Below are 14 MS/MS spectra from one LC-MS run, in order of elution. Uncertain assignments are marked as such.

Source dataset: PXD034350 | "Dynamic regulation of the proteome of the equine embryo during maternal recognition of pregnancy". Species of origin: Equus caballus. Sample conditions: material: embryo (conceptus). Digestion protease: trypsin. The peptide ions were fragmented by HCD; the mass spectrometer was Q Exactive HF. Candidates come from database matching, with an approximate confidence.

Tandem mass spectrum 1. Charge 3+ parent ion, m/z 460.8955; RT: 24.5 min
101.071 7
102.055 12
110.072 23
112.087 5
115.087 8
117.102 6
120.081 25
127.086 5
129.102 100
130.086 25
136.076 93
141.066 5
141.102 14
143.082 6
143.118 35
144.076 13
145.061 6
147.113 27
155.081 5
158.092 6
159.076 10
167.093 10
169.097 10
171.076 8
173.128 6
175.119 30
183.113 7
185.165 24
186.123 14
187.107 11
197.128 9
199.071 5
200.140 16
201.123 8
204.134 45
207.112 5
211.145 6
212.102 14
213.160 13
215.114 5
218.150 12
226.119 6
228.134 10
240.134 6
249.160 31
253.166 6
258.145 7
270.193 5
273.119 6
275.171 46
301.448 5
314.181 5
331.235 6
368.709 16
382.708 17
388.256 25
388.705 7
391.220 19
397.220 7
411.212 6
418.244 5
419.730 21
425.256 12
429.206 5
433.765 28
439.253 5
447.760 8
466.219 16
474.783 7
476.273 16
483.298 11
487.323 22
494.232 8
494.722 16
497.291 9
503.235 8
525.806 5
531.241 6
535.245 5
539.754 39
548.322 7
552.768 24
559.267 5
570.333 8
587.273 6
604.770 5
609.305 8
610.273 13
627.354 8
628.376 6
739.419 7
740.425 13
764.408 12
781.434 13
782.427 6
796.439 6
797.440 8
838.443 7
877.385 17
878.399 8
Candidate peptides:
1. YLVQTGRD(cam)EDK (confidence 25%)
2. YLVQTGRDE(cam)DK (confidence 25%)
3. YLVQTGRDED(cam)K (confidence 25%)
Fragment annotation for the leading candidate: 147.113 -> y1, 877.385 -> y7, 503.235 -> y8(2+), 552.768 -> y9(2+), 609.305 -> y10(2+), 129.102 -> y1-H2O, 130.086 -> y1-NH3, 494.232 -> y8-H2O(2+), 494.722 -> y8-NH3(2+), 249.160 -> a2, 101.071 -> imm(Q), 102.055 -> imm(E), 112.087 -> imm(R-NH3), 136.076 -> imm(Y)

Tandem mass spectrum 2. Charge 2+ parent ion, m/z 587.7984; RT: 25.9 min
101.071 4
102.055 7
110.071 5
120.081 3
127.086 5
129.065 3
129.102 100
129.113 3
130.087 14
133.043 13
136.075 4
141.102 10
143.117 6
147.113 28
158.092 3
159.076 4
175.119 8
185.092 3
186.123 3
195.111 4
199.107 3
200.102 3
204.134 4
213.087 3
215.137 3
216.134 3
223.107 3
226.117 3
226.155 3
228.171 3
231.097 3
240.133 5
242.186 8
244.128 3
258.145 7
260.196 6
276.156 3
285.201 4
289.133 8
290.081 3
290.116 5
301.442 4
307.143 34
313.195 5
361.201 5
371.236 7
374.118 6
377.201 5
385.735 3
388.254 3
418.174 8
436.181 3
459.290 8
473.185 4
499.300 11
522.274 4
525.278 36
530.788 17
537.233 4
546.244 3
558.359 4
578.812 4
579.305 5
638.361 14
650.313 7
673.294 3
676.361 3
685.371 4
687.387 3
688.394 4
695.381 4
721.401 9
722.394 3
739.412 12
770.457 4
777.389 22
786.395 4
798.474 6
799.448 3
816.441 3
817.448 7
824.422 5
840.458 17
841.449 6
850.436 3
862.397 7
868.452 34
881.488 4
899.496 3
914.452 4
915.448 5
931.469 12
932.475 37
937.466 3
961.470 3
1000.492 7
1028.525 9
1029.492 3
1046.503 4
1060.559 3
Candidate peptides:
1. (cam)-RVPDITEC(cam)K (confidence 85%)
Molecular formula: C48H83N15O17S; Calculated mass: 1173.5812 Da; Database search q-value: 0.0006
Fragment annotation: 147.113 -> y1, 307.143 -> y2, 436.181 -> y3, 537.233 -> y4, 650.313 -> y5, 862.397 -> y7, 961.470 -> y8, 313.195 -> b2, 525.278 -> b4, 638.361 -> b5, 739.412 -> b6, 868.452 -> b7, 129.102 -> y1-H2O, 130.087 -> y1-NH3, 289.133 -> y2-H2O, 290.116 -> y2-NH3, 418.174 -> y3-H2O, 721.401 -> b6-H2O, 361.201 -> b6-H2O(2+), 850.436 -> b7-H2O, 285.201 -> a2, 840.458 -> a7, 102.055 -> imm(E), 129.113 -> imm(R), 133.043 -> imm(C(cam))

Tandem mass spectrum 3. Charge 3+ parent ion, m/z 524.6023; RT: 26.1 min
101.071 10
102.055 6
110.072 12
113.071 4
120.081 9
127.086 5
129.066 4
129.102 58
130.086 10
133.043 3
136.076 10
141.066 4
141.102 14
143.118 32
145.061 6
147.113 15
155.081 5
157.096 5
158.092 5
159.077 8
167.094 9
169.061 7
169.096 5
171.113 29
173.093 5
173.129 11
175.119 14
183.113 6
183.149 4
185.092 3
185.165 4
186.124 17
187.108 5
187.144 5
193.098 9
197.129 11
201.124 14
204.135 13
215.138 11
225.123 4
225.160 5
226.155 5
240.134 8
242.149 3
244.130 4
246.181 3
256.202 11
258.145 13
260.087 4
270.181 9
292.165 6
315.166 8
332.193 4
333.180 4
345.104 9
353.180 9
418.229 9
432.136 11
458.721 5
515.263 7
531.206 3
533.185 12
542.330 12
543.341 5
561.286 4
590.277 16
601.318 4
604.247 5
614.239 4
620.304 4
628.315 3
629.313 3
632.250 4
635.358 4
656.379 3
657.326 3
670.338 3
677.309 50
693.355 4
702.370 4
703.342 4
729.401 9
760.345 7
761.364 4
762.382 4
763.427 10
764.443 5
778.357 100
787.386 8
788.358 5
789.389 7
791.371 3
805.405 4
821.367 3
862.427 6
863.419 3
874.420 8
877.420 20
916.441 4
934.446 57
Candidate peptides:
1. ELQAAGKSPEDIE(cam)K (confidence 30%)
2. ELQAAGKSPED(cam)IEK (confidence 5%)
Fragment annotation for the leading candidate: 147.113 -> y1, 333.180 -> y2, 167.094 -> y2(2+), 561.286 -> y4, 787.386 -> y6, 874.420 -> y7, 601.318 -> y11(2+), 620.304 -> b12(2+), 129.102 -> y1-H2O, 130.086 -> y1-NH3, 315.166 -> y2-H2O, 225.123 -> b2-H2O, 353.180 -> b3-H2O, 102.055 -> a1, 215.138 -> a2, 101.071 -> imm(Q)

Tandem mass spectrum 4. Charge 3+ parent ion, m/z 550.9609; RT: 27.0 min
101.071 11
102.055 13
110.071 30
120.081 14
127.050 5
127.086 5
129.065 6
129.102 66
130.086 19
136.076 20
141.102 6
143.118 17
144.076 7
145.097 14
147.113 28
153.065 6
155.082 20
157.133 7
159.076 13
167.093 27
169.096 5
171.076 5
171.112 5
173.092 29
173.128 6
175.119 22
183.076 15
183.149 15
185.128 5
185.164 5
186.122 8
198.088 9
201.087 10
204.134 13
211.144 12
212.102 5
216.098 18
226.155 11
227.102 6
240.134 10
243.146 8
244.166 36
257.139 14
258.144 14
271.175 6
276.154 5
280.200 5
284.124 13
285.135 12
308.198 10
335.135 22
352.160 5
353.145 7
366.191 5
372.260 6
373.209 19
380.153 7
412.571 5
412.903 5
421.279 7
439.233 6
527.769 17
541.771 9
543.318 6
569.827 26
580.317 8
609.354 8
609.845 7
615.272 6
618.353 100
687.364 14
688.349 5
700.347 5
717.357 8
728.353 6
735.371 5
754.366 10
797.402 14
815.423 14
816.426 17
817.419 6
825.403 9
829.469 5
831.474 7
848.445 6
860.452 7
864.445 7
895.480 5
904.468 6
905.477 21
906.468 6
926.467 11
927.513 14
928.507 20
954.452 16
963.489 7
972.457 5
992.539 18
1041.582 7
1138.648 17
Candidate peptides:
1. EATNPPIIQEE(cam)KPK (confidence 35%)
2. EATNPPIIQE(cam)EKPK (confidence 35%)
Fragment annotation for the leading candidate: 147.113 -> y1, 244.166 -> y2, 372.260 -> y3, 687.364 -> y5, 815.423 -> y6, 928.507 -> y7, 1041.582 -> y8, 1138.648 -> y9, 569.827 -> y9(2+), 618.353 -> y10(2+), 201.087 -> b2, 129.102 -> y1-H2O, 130.086 -> y1-NH3, 226.155 -> y2-H2O, 609.354 -> y10-H2O(2+), 609.845 -> y10-NH3(2+), 183.076 -> b2-H2O, 284.124 -> b3-H2O, 102.055 -> a1, 173.092 -> a2, 308.198 -> int(PPI), 421.279 -> int(PPII), 101.071 -> imm(Q)

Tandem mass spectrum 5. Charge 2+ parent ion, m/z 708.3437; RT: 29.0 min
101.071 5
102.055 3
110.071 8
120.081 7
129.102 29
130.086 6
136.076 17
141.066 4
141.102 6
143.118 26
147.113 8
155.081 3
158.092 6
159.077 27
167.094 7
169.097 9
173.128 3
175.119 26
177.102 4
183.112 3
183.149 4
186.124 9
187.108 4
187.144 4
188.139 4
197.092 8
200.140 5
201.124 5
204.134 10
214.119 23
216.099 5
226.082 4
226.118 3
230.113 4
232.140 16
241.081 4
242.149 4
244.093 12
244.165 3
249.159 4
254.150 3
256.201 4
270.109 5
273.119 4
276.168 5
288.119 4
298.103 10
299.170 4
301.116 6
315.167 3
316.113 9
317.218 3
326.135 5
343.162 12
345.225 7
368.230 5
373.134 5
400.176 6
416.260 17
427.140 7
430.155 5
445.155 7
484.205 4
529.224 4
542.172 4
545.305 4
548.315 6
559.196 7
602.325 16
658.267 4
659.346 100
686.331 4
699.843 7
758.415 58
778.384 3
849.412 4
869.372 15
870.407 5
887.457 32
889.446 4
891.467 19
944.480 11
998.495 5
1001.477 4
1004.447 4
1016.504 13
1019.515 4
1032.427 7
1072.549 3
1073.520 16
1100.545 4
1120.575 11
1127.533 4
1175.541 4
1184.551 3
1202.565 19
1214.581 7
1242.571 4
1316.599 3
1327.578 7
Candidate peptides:
1. VNEE(cam)EVGGEALGR (confidence 60%)
2. VNE(cam)EEVGGEALGR (confidence 15%)
Fragment annotation for the leading candidate: 175.119 -> y1, 232.140 -> y2, 345.225 -> y3, 416.260 -> y4, 545.305 -> y5, 602.325 -> y6, 659.346 -> y7, 758.415 -> y8, 887.457 -> y9, 1073.520 -> y10, 1202.565 -> y11, 1316.599 -> y12, 214.119 -> b2, 343.162 -> b3, 529.224 -> b4, 658.267 -> b5, 1184.551 -> b11, 158.092 -> y1-NH3, 197.092 -> b2-NH3, 326.135 -> b3-NH3, 186.124 -> a2, 315.167 -> a3, 216.099 -> int(NE-CO), 226.082 -> int(NE-H2O), 242.149 -> int(ALG), 244.093 -> int(NE), 288.119 -> int(EE(cam)-CO), 298.103 -> int(EE(cam)-H2O), 316.113 -> int(EE(cam)), 430.155 -> int(NEE(cam)), 445.155 -> int(EE(cam)E), 559.196 -> int(NEE(cam)E), 102.055 -> imm(E)

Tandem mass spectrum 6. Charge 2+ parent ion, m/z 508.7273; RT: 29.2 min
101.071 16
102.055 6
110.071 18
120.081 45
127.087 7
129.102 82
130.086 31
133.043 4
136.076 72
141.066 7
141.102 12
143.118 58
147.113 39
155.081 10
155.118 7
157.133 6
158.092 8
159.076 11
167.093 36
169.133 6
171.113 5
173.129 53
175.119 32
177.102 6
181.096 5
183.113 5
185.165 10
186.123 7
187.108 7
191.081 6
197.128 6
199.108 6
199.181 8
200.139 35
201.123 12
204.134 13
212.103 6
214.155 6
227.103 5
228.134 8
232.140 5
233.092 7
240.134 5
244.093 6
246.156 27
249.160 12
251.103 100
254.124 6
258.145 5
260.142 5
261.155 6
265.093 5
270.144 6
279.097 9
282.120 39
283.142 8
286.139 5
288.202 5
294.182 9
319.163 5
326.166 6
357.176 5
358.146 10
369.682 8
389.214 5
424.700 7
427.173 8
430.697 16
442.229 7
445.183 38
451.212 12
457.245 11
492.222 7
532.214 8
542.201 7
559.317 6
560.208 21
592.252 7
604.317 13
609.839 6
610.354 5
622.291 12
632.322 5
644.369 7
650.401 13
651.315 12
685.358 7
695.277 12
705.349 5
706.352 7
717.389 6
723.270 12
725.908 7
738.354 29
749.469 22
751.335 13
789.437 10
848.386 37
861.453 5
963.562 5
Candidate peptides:
1. DYSH(cam)YFK (confidence 90%)
Molecular formula: C48H61N11O14; Calculated mass: 1015.4399 Da; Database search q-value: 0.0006
Fragment annotation: 147.113 -> y1, 294.182 -> y2, 457.245 -> y3, 651.315 -> y4, 326.166 -> y4(2+), 738.354 -> y5, 369.682 -> y5(2+), 451.212 -> y6(2+), 279.097 -> b2, 560.208 -> b4, 723.270 -> b5, 129.102 -> y1-H2O, 130.086 -> y1-NH3, 542.201 -> b4-H2O, 251.103 -> a2, 532.214 -> a4, 695.277 -> a5, 427.173 -> int(YSH(cam)-H2O), 445.183 -> int(YSH(cam)), 592.252 -> int(SH(cam)YF), 110.071 -> imm(H), 120.081 -> imm(F), 136.076 -> imm(Y)

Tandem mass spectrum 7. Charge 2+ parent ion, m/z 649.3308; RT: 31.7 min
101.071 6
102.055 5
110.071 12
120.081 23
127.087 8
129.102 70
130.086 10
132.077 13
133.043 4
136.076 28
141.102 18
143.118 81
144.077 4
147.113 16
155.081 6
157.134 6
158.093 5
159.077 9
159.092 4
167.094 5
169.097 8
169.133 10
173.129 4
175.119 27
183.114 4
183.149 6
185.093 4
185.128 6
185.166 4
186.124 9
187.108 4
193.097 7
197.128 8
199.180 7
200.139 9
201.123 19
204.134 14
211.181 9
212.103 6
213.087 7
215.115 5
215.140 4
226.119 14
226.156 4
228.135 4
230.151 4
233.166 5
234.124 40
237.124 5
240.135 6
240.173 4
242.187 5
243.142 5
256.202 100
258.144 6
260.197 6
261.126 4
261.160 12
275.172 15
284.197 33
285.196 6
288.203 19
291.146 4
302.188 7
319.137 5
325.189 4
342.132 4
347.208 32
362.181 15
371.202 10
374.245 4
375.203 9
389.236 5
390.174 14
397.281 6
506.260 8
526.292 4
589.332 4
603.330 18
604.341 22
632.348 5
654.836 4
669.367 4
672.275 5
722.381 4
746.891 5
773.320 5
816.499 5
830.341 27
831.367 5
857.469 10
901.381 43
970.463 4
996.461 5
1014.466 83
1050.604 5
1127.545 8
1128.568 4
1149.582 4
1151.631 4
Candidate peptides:
1. (cam)-LIIAGTSC(cam)YSR (confidence 80%)
Fragment annotation: 175.119 -> y1, 672.275 -> y5, 773.320 -> y6, 830.341 -> y7, 901.381 -> y8, 1014.466 -> y9, 1127.545 -> y10, 284.197 -> b2, 397.281 -> b3, 158.093 -> y1-NH3, 996.461 -> y9-H2O, 143.118 -> a1, 256.202 -> a2, 133.043 -> imm(C(cam)), 136.076 -> imm(Y)

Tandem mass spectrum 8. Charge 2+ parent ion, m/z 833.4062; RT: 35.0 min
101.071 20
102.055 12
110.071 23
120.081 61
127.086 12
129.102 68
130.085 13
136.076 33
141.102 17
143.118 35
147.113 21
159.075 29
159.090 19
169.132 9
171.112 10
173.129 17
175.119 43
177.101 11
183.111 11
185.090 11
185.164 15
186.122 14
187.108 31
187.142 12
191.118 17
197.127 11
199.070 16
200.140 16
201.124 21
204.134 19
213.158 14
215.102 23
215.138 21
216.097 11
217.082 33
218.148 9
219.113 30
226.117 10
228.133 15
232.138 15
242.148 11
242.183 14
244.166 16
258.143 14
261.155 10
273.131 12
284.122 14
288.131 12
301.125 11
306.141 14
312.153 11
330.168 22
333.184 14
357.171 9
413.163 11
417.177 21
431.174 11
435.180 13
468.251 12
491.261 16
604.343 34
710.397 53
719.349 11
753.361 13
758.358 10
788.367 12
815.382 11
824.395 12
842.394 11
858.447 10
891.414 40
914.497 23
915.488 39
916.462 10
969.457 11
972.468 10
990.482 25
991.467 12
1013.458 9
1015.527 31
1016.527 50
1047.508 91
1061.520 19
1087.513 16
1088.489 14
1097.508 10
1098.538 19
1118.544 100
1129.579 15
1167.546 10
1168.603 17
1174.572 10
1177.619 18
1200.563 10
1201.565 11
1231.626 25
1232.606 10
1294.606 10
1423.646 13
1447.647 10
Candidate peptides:
1. FASEIAGVD(cam)DLGTTGR (confidence 40%)
2. FASEIAGVDD(cam)LGTTGR (confidence 35%)
Fragment annotation for the leading candidate: 175.119 -> y1, 232.138 -> y2, 333.184 -> y3, 491.261 -> y5, 604.343 -> y6, 891.414 -> y8, 990.482 -> y9, 1047.508 -> y10, 1118.544 -> y11, 1231.626 -> y12, 219.113 -> b2, 306.141 -> b3, 435.180 -> b4, 972.468 -> y9-H2O, 288.131 -> b3-H2O, 417.177 -> b4-H2O, 191.118 -> a2, 824.395 -> parent-H2O(2+), 228.133 -> int(AGV), 242.148 -> int(IAG), 312.153 -> int(SEI-H2O), 330.168 -> int(SEI), 102.055 -> imm(E), 120.081 -> imm(F)

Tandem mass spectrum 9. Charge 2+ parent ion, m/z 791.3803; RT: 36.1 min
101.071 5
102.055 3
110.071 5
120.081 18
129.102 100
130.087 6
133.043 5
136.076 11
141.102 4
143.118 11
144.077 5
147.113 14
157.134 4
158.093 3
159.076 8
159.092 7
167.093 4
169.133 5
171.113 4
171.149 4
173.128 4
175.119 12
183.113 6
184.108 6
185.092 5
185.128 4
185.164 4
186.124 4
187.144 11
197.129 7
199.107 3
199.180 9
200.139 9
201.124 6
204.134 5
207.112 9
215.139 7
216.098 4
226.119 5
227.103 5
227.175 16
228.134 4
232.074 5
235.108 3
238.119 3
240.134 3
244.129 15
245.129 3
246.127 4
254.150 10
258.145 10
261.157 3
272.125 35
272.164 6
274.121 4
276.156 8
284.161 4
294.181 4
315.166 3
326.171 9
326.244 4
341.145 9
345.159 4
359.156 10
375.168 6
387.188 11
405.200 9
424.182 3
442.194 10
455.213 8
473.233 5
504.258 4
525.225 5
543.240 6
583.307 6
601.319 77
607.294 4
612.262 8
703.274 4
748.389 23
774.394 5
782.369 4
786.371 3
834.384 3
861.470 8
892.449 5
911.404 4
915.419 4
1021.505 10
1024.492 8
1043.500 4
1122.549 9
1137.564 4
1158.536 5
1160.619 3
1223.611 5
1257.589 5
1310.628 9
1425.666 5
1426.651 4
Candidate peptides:
1. (cam)-VDSTTC(cam)LFPVEEK (confidence 80%)
2. VD(cam)STTC(cam)LFPVEEK (confidence 10%)
Fragment annotation for the leading candidate: 147.113 -> y1, 276.156 -> y2, 405.200 -> y3, 601.319 -> y5, 748.389 -> y6, 861.470 -> y7, 1021.505 -> y8, 1122.549 -> y9, 1223.611 -> y10, 1310.628 -> y11, 1425.666 -> y12, 272.125 -> b2, 359.156 -> b3, 130.087 -> y1-NH3, 258.145 -> y2-H2O, 387.188 -> y3-H2O, 583.307 -> y5-H2O, 341.145 -> b3-H2O, 442.194 -> b4-H2O, 543.240 -> b5-H2O, 703.274 -> b6-H2O, 129.102 -> a1, 244.129 -> a2, 782.369 -> parent-H2O(2+), 169.133 -> int(PV-CO), 197.129 -> int(PV), 245.129 -> int(FP), 246.127 -> int(C(cam)L-CO), 274.121 -> int(C(cam)L), 326.171 -> int(PVE), 375.168 -> int(TC(cam)L), 455.213 -> int(PVEE), 102.055 -> imm(E), 120.081 -> imm(F), 133.043 -> imm(C(cam))

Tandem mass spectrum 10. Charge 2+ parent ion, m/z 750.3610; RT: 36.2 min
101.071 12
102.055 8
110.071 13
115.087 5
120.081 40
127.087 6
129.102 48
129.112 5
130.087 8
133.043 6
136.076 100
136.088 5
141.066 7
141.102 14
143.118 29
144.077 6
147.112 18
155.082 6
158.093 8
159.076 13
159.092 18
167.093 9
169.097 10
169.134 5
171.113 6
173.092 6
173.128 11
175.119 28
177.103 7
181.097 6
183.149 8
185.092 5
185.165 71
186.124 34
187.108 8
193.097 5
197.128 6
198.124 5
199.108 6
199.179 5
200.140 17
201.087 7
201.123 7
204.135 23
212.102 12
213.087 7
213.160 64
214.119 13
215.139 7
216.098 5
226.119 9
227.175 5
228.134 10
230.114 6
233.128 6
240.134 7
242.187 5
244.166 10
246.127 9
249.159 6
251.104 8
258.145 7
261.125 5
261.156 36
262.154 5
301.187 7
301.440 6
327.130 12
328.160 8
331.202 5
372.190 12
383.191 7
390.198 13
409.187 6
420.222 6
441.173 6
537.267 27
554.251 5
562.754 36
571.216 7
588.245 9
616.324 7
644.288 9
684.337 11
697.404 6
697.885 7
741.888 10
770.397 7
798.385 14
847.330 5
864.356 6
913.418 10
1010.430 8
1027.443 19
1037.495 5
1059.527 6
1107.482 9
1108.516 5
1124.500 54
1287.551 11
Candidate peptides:
1. VLYPNDNFFE(cam)GK (confidence 75%)
Fragment annotation: 147.112 -> y1, 204.135 -> y2, 390.198 -> y3, 537.267 -> y4, 684.337 -> y5, 798.385 -> y6, 1027.443 -> y8, 1124.500 -> y9, 562.754 -> y9(2+), 1287.551 -> y10, 644.288 -> y10(2+), 213.160 -> b2, 129.102 -> y1-H2O, 130.087 -> y1-NH3, 186.124 -> y2-H2O, 187.108 -> y2-NH3, 372.190 -> y3-H2O, 1010.430 -> y8-NH3, 1107.482 -> y9-NH3, 185.165 -> a2, 212.102 -> int(PN), 233.128 -> int(YP-CO), 261.125 -> int(YP), 327.130 -> int(PND), 409.187 -> int(NFF), 441.173 -> int(PNDN), 588.245 -> int(PNDNF), 120.081 -> imm(F), 136.076 -> imm(Y)

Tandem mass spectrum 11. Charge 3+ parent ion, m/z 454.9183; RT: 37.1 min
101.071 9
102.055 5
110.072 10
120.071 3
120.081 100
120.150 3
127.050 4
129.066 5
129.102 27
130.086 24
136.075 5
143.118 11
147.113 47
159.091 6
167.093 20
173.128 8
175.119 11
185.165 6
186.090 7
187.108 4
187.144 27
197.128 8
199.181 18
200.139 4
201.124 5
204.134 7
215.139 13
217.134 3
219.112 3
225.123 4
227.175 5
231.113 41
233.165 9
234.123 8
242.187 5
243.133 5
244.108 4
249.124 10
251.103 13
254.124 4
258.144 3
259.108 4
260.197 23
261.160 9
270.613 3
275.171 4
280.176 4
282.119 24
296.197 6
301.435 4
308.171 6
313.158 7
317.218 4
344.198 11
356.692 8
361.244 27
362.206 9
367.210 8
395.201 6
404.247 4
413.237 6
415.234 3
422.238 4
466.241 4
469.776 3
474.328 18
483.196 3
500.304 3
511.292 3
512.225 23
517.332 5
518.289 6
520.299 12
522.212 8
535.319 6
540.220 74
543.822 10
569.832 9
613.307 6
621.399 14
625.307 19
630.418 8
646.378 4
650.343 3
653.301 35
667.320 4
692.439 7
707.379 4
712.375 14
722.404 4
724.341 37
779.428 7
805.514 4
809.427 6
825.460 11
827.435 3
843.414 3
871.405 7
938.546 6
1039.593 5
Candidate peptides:
1. EFSH(cam)IAFLTIK (confidence 90%)
Molecular formula: C65H99N15O17; Calculated mass: 1361.7343 Da; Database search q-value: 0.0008
Fragment annotation: 147.113 -> y1, 260.197 -> y2, 361.244 -> y3, 474.328 -> y4, 621.399 -> y5, 692.439 -> y6, 805.514 -> y7, 500.304 -> y8(2+), 543.822 -> y9(2+), 129.102 -> y1-H2O, 130.086 -> y1-NH3, 242.187 -> y2-H2O, 259.108 -> b2-H2O, 540.220 -> b4-H2O, 270.613 -> b4-H2O(2+), 653.301 -> b5-H2O, 724.341 -> b6-H2O, 871.405 -> b7-H2O, 102.055 -> a1, 249.124 -> a2, 187.144 -> int(LT-CO), 197.128 -> int(LT-H2O), 215.139 -> int(LT), 219.112 -> int(AF), 233.165 -> int(FL-CO), 254.124 -> int(SH(cam)-CO), 261.160 -> int(FL), 280.176 -> int(H(cam)I-CO), 282.119 -> int(SH(cam)), 308.171 -> int(H(cam)I), 344.198 -> int(FLT-H2O), 362.206 -> int(FLT), 395.201 -> int(SH(cam)I), 466.241 -> int(SH(cam)IA), 110.072 -> imm(H), 120.081 -> imm(F)

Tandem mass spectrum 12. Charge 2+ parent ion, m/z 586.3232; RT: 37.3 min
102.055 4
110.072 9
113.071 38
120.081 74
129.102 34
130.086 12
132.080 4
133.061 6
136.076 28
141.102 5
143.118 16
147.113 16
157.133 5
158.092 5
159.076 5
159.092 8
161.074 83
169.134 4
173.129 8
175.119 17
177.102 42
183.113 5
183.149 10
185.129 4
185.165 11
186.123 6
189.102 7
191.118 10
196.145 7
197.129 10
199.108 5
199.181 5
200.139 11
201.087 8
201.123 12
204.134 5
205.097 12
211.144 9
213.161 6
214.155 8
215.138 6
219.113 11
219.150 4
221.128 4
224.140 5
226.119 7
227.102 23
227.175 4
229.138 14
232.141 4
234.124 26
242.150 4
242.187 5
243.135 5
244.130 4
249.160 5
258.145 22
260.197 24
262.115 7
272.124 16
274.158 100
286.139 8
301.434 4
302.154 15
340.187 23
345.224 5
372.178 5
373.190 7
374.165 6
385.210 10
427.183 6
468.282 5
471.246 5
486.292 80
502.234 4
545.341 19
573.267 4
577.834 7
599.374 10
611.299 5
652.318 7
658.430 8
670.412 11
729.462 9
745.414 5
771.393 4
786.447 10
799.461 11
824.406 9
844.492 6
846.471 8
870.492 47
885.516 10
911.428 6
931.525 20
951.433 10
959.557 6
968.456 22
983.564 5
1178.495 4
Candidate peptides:
1. (cam)-MIAEALPELK (confidence 55%)
2. M(cam)IAEALPELK (confidence 15%)
Fragment annotation for the leading candidate: 147.113 -> y1, 260.197 -> y2, 486.292 -> y4, 599.374 -> y5, 670.412 -> y6, 799.461 -> y7, 870.492 -> y8, 302.154 -> b2, 373.190 -> b3, 502.234 -> b4, 573.267 -> b5, 129.102 -> y1-H2O, 130.086 -> y1-NH3, 242.187 -> y2-H2O, 468.282 -> y4-H2O, 161.074 -> a1, 274.158 -> a2, 272.124 -> int(AEA), 340.187 -> int(LPE), 385.210 -> int(IAEA), 102.055 -> imm(E)

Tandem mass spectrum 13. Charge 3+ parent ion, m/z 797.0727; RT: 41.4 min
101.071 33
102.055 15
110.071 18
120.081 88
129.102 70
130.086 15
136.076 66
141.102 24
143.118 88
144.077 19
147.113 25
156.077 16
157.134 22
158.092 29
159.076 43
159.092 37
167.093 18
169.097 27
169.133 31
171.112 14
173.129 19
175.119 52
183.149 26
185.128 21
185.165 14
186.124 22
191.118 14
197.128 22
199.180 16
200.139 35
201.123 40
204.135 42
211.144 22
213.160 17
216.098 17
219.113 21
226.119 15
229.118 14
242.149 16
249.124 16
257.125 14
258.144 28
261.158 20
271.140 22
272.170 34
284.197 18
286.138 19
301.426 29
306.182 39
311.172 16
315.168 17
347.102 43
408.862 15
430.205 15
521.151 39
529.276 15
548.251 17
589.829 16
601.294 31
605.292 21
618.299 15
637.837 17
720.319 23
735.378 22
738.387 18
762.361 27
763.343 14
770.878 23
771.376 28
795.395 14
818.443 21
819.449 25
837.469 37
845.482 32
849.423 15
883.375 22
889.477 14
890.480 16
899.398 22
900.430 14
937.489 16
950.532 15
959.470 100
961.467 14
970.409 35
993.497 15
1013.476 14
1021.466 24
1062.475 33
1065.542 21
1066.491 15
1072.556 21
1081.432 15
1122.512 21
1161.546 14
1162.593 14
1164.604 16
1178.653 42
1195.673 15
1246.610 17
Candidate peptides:
1. (cam)-IYPHGLVLLDLQSYDSDAQGK (confidence 65%)
2. IYPH(cam)GLVLLDLQSYDSDAQGK (confidence 20%)
Fragment annotation for the leading candidate: 147.113 -> y1, 204.135 -> y2, 605.292 -> y6, 720.319 -> y7, 883.375 -> y8, 970.409 -> y9, 171.112 -> b1, 738.387 -> b6, 837.469 -> b7, 950.532 -> b8, 1178.653 -> b10, 589.829 -> b10(2+), 129.102 -> y1-H2O, 130.086 -> y1-NH3, 186.124 -> y2-H2O, 315.168 -> y3-NH3, 1081.432 -> y10-NH3, 819.449 -> b7-H2O, 143.118 -> a1, 306.182 -> a2, 257.125 -> int(AQG), 101.071 -> imm(Q), 110.071 -> imm(H), 136.076 -> imm(Y)

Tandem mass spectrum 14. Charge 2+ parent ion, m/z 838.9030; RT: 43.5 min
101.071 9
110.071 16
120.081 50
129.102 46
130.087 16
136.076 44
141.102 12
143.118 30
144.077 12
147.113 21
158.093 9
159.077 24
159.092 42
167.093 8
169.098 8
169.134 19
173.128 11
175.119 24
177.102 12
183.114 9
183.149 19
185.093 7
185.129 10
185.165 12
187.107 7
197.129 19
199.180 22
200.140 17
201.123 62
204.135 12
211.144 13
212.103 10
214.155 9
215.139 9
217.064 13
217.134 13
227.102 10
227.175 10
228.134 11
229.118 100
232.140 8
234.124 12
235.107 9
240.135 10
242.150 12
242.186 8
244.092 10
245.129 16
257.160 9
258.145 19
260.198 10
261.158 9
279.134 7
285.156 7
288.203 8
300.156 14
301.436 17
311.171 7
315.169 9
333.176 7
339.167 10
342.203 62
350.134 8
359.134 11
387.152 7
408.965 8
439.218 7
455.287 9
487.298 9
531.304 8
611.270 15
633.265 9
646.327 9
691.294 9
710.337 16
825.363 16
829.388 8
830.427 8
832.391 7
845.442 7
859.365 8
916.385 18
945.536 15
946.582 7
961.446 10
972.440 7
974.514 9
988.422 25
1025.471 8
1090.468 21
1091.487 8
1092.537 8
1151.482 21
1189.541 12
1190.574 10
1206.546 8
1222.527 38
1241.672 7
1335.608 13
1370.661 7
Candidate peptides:
1. DLLIAYYDVD(cam)YEK (confidence 60%)
2. DLLIAYYDVDYE(cam)K (confidence 15%)
Fragment annotation for the leading candidate: 147.113 -> y1, 439.218 -> y3, 611.270 -> y4, 710.337 -> y5, 825.363 -> y6, 988.422 -> y7, 1151.482 -> y8, 1222.527 -> y9, 1335.608 -> y10, 229.118 -> b2, 342.203 -> b3, 455.287 -> b4, 129.102 -> y1-H2O, 130.087 -> y1-NH3, 258.145 -> y2-H2O, 201.123 -> a2, 387.152 -> int(DVD(cam)), 136.076 -> imm(Y)